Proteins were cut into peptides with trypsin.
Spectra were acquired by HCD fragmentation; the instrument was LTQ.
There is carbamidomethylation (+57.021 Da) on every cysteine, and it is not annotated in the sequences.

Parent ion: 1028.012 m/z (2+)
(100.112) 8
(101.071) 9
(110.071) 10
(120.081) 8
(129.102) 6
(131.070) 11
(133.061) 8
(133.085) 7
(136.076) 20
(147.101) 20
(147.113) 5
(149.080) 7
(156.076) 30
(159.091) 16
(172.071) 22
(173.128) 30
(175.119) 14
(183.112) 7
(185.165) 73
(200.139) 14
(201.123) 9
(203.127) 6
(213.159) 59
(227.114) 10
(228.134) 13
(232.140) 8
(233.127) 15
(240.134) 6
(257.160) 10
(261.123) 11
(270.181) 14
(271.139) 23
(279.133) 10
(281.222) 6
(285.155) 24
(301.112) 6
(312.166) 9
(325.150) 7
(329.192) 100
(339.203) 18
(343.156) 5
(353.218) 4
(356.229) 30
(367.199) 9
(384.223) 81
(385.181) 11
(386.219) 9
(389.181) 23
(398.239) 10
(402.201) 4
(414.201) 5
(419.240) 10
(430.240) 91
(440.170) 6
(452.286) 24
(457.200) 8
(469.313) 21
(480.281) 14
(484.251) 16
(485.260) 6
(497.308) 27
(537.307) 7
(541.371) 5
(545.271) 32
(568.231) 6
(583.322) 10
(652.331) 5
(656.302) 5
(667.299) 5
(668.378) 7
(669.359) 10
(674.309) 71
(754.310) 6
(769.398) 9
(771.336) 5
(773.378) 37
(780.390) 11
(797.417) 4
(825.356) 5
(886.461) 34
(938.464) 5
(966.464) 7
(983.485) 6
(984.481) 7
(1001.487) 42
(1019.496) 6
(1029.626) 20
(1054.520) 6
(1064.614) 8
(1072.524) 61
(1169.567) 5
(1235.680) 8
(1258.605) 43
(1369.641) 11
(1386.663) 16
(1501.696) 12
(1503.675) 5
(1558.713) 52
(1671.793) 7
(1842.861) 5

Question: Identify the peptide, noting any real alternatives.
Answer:
- IVGNIGDQWADLVEDTPGR, probability 99%

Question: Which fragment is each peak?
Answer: 329.19 y3; 430.24 y4; 384.22 b4; 185.17 a2; 674.31 y6; 1072.52 y10; 213.16 b2; 1558.71 y14; 1258.61 y11; 1001.49 y9; 773.38 y7; 886.46 y8; 545.27 y5; 356.23 a4; 497.31 b5; 285.16 internal-GNI; 271.14 internal-VGN; 172.07 internal-GN; 469.31 a5; 1386.66 y12; 159.09 Imm-W; 480.28 b5-NH3; 200.14 internal-NI-CO; 270.18 b3; 175.12 y1; 228.13 internal-NI; 1501.70 y13; 1369.64 y12-NH3; 780.39 b8-NH3; 669.36 b7; 101.07 Imm-Q; 367.20 b4-NH3; 312.17 y3-NH3; 232.14 y2; 1671.79 y15; 984.48 b9 M+1; 966.46 b9-NH3; 537.31 b6-NH3; 983.49 b9; 1019.50 p-NH3++; 301.11 internal-GDQ; 656.30 y6-H2O; 414.20 internal-IGDQ; 652.33 b7-NH3; 1842.86 y17; 1169.57 b11; 797.42 b8

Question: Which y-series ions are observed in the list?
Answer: y1, y2, y3, y4, y5, y6, y7, y8, y9, y10, y11, y12, y13, y14, y15 and y17.

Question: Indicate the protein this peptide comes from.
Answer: Vegetative storage protein 2 (VSP2, O82122), residues 234 to 252 (shared; other genes: 8).

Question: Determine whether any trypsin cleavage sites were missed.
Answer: Zero.

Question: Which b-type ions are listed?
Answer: b2, b3, b4, b5, b7, b8, b9 and b11.